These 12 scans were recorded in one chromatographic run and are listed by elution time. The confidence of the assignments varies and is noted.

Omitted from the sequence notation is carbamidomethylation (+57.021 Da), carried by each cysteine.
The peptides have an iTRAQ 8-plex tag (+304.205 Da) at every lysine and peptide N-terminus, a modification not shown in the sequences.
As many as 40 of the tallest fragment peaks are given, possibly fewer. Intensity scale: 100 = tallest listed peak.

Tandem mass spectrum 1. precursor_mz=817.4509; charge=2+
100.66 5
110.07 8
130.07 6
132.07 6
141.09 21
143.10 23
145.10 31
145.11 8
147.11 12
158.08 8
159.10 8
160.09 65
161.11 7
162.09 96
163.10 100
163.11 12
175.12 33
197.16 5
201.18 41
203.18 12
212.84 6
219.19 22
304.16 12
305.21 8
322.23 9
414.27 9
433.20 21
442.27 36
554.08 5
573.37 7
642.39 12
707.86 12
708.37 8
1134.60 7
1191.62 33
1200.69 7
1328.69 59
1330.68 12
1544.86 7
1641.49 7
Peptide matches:
#1 HGGPKDEER selected as M+1: 99%
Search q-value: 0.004; Organism: Homo sapiens
Labelled peaks:
110.07  imm(H)
175.12  y1
304.16  y2
305.21  whole tag
414.27  a1
433.20  y3
442.27  b1
1134.60  y7
1191.62  y8
1200.69  b6

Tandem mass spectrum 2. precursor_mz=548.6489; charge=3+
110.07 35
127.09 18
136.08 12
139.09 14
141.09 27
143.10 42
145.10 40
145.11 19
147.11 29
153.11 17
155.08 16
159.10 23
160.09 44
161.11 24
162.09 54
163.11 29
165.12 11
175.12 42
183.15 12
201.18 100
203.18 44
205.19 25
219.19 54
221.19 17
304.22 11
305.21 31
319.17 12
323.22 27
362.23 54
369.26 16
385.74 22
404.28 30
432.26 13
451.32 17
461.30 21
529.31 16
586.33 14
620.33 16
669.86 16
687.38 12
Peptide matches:
#1 VGPEADKYR selected as M+1: 45%
Labelled peaks:
136.08  imm(Y)
175.12  y1
385.74  y3++
404.28  b1
461.30  b2
620.33  y8++

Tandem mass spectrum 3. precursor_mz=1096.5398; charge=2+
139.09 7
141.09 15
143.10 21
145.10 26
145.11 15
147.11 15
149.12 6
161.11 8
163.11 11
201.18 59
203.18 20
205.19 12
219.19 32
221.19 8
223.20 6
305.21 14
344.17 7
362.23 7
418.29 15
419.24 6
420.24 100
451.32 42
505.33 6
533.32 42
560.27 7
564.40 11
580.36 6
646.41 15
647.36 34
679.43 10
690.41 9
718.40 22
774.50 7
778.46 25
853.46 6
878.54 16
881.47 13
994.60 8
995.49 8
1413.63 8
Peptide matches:
#1 DINAYNCEEPTEK selected as M+1: 99%
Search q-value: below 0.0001; Organism: Homo sapiens
Labelled peaks:
305.21  whole tag
420.24  b1
451.32  y1
505.33  a2
533.32  b2
580.36  y2
647.36  b3
690.41  a4
718.40  b4
778.46  y4
881.47  b5
1413.63  b9

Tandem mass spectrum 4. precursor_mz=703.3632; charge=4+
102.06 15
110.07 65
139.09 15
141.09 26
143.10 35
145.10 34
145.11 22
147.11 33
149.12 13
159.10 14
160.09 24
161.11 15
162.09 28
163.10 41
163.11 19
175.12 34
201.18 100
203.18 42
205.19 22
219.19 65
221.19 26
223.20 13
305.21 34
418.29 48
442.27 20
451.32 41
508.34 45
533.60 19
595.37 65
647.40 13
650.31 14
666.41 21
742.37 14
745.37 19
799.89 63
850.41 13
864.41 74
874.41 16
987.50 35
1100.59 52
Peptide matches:
#1 HAEQERDELADEITNSASGK selected as M+2: 90%
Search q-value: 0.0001; Organism: Homo sapiens
Labelled peaks:
102.06  imm(E)
110.07  imm(H)
442.27  b1
451.32  y1
508.34  y2
533.60  b11+++
595.37  y3
650.31  b8++
666.41  y4
742.37  b10++
799.89  b11++
864.41  b12++

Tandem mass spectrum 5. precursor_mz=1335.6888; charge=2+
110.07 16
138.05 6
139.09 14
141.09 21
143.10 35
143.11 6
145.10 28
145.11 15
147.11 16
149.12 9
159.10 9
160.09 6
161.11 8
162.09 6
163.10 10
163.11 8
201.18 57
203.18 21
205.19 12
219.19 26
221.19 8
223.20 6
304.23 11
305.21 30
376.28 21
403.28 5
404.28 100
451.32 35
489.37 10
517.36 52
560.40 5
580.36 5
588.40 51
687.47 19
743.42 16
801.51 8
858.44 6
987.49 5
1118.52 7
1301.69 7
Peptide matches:
#1 VLAVNQENEHLMEDYEK selected as M+1: 99%
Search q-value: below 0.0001; Organism: Homo sapiens
Labelled peaks:
110.07  imm(H)
305.21  whole tag
376.28  a1
404.28  b1
451.32  y1
489.37  a2
517.36  b2
560.40  a3
580.36  y2
588.40  b3
687.47  b4
743.42  y3
801.51  b5
858.44  y4
987.49  y5
1118.52  y6
1301.69  b9

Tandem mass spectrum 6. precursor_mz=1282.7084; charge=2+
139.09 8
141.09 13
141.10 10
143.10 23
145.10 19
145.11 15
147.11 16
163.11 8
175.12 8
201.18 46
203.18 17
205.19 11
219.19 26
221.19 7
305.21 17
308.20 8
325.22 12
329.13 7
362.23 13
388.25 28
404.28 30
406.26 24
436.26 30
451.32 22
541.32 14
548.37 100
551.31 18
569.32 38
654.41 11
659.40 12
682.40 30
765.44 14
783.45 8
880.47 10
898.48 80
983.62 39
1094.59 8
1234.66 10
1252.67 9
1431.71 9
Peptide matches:
#1 TYITDPVSAPCAPPLQPK selected as M+1: 99%
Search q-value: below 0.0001; Organism: Homo sapiens
Labelled peaks:
305.21  whole tag
308.20  internal PPL
329.13  internal APC
406.26  b1
436.26  internal PPLQ
451.32  y1
541.32  a2
548.37  y2
551.31  b2-H2O
569.32  b2
654.41  a3
659.40  y3-NH3
682.40  b3
765.44  b4-H2O
783.45  b4
880.47  b5-H2O
898.48  b5
983.62  y6
1094.59  b7
1234.66  b9-H2O
1252.67  b9

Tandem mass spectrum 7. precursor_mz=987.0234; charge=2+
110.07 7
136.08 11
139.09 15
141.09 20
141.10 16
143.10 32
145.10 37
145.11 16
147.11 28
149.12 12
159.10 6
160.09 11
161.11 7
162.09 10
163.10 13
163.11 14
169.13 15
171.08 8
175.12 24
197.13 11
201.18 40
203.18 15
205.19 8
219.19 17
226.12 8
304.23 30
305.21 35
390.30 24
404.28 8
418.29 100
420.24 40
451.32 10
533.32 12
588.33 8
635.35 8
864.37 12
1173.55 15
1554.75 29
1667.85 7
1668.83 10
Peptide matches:
#1 LPVANPQACENWLR selected as M+1: 65%
Labelled peaks:
175.12  y1
390.30  a1
418.29  b1
588.33  y4
1173.55  y9
1554.75  y13

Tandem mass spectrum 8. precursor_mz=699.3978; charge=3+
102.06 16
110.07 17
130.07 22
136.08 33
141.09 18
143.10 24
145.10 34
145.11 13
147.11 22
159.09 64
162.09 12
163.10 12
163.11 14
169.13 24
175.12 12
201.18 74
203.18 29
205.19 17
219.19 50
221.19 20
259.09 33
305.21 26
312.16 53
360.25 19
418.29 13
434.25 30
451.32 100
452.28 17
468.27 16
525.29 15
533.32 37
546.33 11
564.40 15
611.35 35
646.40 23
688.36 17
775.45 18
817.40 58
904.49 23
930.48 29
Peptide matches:
#1 EVIQ[Deamidated]EWNLTNIK: 99%
Precursor error: -2.8 ppm; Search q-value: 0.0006; Organism: Homo sapiens
Labelled peaks:
102.06  imm(E)
159.09  imm(W)
305.21  whole tag
434.25  b1
451.32  y1
533.32  b2
564.40  y2
646.40  b3
775.45  b4
904.49  b5

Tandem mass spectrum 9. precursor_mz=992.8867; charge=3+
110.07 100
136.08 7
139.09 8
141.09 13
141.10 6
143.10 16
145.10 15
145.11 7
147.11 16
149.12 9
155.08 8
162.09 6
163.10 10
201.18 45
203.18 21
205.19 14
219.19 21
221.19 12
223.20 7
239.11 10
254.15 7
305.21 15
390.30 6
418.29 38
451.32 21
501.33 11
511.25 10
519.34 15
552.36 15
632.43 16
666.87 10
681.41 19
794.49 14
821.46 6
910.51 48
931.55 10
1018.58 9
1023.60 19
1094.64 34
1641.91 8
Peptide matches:
#1 LTLYDIAHTPGVAADLSHIETK selected as M+3: 99%
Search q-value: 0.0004; Organism: Homo sapiens
Labelled peaks:
110.07  imm(H)
136.08  imm(Y)
155.08  internal PG
239.11  internal HT
254.15  internal PGV
305.21  whole tag
390.30  a1
418.29  b1
451.32  y1
501.33  b2-H2O
511.25  internal PGVAAD
519.34  b2
552.36  y2
632.43  b3
666.87  b9++
681.41  y3
794.49  y4
821.46  y13++
910.51  b5
931.55  y5
1018.58  y6
1023.60  b6
1094.64  b7
1641.91  y13

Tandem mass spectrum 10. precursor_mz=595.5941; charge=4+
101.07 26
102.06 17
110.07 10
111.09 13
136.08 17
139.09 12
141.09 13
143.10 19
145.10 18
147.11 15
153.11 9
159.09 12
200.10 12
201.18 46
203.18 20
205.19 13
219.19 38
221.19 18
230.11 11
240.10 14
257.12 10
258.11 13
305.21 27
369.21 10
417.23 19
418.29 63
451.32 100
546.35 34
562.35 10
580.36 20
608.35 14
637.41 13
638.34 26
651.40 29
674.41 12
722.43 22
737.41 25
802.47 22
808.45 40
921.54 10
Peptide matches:
#1 LQQQLTQAAQELAAEK selected as M+1: 98%
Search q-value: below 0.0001; Organism: Homo sapiens
Labelled peaks:
101.07  imm(Q)
102.06  imm(E)
305.21  whole tag
418.29  b1
451.32  y1
546.35  b2
562.35  y2-H2O
580.36  y2
651.40  y3
674.41  b3
722.43  y4
802.47  b4

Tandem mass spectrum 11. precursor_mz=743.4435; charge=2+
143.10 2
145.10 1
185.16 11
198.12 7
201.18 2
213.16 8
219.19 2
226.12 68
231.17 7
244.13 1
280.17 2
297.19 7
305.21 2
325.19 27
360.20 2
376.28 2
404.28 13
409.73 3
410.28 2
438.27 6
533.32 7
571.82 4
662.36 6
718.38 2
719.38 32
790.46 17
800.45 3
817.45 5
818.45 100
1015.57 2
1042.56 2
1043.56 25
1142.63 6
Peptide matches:
#1 VEEGVPQVLVL: 99%
Precursor error: -2.2 ppm; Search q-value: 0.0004; Organism: Homo sapiens; Termini: one end was not made by the enzyme
Labelled peaks:
198.12  internal PQ-CO
213.16  y2-H2O
226.12  internal PQ
231.17  y2
305.21  whole tag
325.19  internal VPQ
376.28  a1
404.28  b1
438.27  internal PQVL
533.32  b2
662.36  b3
719.38  b4
790.46  a5
800.45  b5-H2O
818.45  b5
1015.57  a7
1043.56  b7
1142.63  b8

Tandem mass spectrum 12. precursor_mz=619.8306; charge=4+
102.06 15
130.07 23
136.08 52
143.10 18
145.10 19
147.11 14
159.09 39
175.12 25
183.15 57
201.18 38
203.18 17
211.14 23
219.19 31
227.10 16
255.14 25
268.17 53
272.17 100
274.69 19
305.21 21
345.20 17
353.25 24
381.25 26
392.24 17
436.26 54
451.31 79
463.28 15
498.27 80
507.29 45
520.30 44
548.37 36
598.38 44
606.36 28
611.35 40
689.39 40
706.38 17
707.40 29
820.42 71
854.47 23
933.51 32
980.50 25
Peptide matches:
#1 SAGWNIPIGLLYCDLPEPR selected as M+1: 99%
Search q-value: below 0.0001; Organism: Homo sapiens
Labelled peaks:
102.06  imm(E)
136.08  imm(Y)
159.09  imm(W)
175.12  y1
255.14  y2-NH3
268.17  internal PIG
272.17  y2
381.25  internal IPIG
392.24  b1
463.28  b2
498.27  y4
520.30  b3
611.35  y5
706.38  b4
820.42  b5
933.51  b6

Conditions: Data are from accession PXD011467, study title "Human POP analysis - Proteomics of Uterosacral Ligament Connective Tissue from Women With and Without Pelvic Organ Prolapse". The sample material stems from Homo sapiens. Conditions of this sample: material: uterosacral ligament connective tissue. Protease: trypsin. Data were collected on Q Exactive.